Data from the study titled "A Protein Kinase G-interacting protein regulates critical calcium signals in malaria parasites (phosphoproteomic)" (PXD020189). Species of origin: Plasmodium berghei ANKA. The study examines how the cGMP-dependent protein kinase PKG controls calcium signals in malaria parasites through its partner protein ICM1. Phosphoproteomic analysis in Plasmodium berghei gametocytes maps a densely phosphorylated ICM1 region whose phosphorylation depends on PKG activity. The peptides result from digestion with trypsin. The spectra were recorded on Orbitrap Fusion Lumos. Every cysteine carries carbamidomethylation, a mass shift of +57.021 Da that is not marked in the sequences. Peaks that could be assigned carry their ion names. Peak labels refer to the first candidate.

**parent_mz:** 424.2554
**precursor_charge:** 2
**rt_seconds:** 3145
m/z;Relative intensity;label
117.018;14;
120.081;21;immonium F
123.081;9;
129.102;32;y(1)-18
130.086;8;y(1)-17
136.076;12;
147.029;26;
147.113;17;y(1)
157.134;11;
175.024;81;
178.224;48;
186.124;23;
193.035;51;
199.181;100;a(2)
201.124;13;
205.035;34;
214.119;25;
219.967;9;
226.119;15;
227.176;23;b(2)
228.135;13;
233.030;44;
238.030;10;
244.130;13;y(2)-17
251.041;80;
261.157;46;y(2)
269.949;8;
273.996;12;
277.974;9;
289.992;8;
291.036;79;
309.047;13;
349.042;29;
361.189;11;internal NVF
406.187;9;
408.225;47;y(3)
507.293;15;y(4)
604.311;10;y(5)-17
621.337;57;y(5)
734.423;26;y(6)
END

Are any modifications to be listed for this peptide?
No modification to report.

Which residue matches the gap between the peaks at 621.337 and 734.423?
The interval measures 113.086 and matches leucine or isoleucine (L/I), residue mass 113.084.

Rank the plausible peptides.
LLNVFNK
Est. probability: 0.95

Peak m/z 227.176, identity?
The identity of the m/z 227.176 peak is b(2): the first 2 residues (LL), charge 1+.

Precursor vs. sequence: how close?
By calculation the m/z is 424.2554, which means an error of -0.1 ppm.

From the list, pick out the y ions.
y1, y2, y3, y4, y5 and y6.

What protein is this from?
Asparagine-rich protein (PBANKA_0612200, A0A509AH32), residues 924 to 930 (shared; other genes: 1).